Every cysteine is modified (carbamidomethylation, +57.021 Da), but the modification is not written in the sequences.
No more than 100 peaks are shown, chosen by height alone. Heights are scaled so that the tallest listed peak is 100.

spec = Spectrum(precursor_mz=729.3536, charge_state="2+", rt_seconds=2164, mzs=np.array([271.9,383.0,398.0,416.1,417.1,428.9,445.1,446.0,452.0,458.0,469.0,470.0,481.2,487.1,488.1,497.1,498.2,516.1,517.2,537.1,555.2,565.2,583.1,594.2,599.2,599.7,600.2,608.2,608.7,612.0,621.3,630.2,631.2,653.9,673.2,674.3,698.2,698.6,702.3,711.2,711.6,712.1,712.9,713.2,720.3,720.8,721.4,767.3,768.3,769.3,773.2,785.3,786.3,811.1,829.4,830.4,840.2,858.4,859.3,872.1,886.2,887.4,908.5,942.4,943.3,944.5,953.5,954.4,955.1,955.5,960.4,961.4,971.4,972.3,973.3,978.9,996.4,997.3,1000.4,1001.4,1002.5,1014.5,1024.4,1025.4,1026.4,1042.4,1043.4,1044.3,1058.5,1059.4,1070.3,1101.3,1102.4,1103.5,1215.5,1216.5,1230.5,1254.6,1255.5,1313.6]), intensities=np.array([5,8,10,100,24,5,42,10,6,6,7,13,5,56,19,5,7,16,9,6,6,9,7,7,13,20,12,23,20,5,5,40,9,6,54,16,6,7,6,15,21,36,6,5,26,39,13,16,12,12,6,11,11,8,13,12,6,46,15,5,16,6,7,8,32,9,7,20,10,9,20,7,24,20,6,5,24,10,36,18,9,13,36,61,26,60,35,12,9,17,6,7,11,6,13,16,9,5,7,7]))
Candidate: IENTGGGGVWAPDGK (0.99)
Modified residues: none; Chemical formula: C63H96N18O22; Theoretical neutral mass: 1456.6947 Da; Bonds covered: 9 of 14; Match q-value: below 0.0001; Measured neutral mass: 1456.693 Da; Order not shown by the fragments: I1-E2, N3-T4, G8-V9, P12-D13, G14-K15
Assigned peaks: 416.1 y_4, 417.1 y_4 isotope, 458.0 b_4, 487.1 y_5, 488.1 y_5 isotope, 497.1 b_5-H2O, 498.2 b_5-NH3, 555.2 b_6-NH3, 608.2 y_13++, 673.2 y_6, 674.3 y_6 isotope, 720.3 precursor-H2O++, 767.3 b_9-H2O, 785.3 b_9, 829.4 y_8, 886.2 y_9, 943.3 y_10, 944.5 y_10 isotope, 954.4 b_10-NH3, 971.4 b_10, 1000.4 y_11, 1001.4 y_11 isotope, 1024.4 b_11-H2O, 1025.4 b_11-NH3, 1026.4 b_11-NH3 isotope, 1042.4 b_11, 1043.4 b_11 isotope, 1215.5 y_13, 1254.6 b_13

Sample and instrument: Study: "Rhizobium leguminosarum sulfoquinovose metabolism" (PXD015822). Material from Rhizobium cf. leguminosarum was analysed. Whole-cell lysates in SDS buffer, acetone precipitation, urea/thiourea resuspension, TCEP reduction, chloroacetamide alkylation, overnight trypsin digestion, C18 StageTip cleanup; label-free DDA on LTQ Orbitrap Elite. Conditions of this sample: material: whole cell lysate; treatment: sulfoquinovose. enzyme=trypsin. The instrument in this experiment was LTQ Orbitrap Elite; ions were fragmented by CID. Fragment masses are of low resolution, good to about 0.5 m/z.